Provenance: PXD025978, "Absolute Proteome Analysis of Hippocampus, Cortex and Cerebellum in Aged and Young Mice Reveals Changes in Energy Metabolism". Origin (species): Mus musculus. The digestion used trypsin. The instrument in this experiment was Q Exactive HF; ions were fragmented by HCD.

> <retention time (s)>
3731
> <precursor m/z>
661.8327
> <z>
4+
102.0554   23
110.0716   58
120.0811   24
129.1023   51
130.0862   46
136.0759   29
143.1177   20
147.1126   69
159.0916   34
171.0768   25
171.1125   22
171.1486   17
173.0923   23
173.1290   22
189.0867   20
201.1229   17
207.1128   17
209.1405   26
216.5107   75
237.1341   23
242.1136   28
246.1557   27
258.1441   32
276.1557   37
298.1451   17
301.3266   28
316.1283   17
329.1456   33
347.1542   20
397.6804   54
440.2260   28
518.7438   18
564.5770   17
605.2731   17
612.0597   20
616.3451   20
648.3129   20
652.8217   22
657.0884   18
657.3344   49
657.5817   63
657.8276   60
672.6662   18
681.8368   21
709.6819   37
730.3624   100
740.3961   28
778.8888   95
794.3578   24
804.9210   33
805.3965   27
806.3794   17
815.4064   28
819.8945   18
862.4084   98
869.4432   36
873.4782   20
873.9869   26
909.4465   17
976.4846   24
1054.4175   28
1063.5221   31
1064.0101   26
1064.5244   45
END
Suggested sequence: AEERHGNIEEHLRQLEGQLEEK
Confidence: 90%
Modified residues: none | Calculated monoisotopic mass: 2643.3001 Da | Cleavages seen: 8 of 21 | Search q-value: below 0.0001 | Protein: Liprin-alpha 4 (Ppfia4, B8QI36) | Location: 381-402 | Organism: Mus musculus | Measured neutral mass: 2643.302 Da
Peaks accounted for: {"Imm-E": 102.0554, "Imm-H": 110.0716, "y1-H2O": 129.1023, "y1-NH3": 130.0862, "y1": 147.1126, "a2": 173.0923, "y2-H2O": 258.1441, "y2": 276.1557, "b7²⁺": 397.6804, "b9²⁺": 518.7438, "b5-H2O": 605.2731, "precursor-H2O⁴⁺": 657.3344, "precursor-NH3⁴⁺": 657.5817, "precursor-NH3⁴⁺ M+1": 657.8276, "b18³⁺": 709.6819, "y12²⁺": 740.3961, "b7": 794.3578, "y13²⁺": 804.9210, "y20³⁺": 815.4064, "y14²⁺": 869.4432, "b18²⁺": 1064.0101}